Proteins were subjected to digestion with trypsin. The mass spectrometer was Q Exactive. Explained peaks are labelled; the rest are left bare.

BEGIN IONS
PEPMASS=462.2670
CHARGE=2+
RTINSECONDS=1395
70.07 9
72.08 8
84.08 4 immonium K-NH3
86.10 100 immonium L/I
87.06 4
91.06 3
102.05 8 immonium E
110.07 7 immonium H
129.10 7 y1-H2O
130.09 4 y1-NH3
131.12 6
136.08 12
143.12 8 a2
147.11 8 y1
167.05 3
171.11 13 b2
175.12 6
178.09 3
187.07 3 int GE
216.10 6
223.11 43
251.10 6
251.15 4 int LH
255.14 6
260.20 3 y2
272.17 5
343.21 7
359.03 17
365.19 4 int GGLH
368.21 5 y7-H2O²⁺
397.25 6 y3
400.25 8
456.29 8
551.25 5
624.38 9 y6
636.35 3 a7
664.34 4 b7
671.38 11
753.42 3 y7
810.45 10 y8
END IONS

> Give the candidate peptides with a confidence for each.
LGEGGLHIK, probability 0.99

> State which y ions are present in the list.
y1, y2, y3, y6, y7 and y8.

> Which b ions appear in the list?
b2 and b7.